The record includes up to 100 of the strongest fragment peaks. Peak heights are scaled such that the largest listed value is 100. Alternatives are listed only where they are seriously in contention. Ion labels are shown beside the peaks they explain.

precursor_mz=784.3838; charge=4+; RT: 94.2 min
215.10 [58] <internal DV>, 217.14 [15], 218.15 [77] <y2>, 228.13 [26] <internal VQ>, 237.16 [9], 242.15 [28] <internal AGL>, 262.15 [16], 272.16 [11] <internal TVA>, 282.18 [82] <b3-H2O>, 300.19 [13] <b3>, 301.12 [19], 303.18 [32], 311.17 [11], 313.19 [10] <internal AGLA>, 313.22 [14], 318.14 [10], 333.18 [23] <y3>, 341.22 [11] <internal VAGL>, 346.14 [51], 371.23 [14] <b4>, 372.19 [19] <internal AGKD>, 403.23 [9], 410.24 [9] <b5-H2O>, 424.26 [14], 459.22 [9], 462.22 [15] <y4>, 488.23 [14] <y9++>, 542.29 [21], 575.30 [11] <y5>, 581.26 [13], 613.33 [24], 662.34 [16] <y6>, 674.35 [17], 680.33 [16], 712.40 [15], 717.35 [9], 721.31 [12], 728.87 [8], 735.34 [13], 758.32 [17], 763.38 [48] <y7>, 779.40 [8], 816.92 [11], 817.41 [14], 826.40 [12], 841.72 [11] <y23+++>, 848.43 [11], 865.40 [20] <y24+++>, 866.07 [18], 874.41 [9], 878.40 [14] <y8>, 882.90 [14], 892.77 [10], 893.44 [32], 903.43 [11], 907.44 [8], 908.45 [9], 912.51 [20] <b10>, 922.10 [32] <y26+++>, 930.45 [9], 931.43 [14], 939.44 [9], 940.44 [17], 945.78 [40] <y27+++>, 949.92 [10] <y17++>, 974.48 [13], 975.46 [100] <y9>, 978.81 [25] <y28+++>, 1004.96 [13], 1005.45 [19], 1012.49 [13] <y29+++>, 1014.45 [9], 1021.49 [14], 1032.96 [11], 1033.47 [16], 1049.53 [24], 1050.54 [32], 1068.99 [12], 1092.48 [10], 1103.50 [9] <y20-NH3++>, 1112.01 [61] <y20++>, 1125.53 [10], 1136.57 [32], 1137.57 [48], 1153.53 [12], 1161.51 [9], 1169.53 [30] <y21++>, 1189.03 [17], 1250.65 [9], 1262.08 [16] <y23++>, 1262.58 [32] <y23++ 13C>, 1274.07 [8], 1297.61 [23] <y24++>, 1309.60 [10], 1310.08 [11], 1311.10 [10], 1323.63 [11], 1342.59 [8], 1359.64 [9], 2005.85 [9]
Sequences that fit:
- VTVAGLAGKDPVQCSRDVM[+15.9949]ICPDTSLEDAK | high
Calculated monoisotopic mass: 3133.5094 Da
Mass error: -1.0 ppm
Bond coverage: 17 of 29
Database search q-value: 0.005
Order taken from the database: G5-L6, G8-K9, P11-Q13, C14-C21, A29-K30

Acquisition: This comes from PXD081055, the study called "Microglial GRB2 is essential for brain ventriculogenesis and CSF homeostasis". The specimen is from Mus musculus. Conditions of this sample: material: whole brain; genotype: wild type (Grb2 fl/fl control). Proteins were cut into peptides with trypsin. Run on Q Exactive Plus, fragmented with HCD.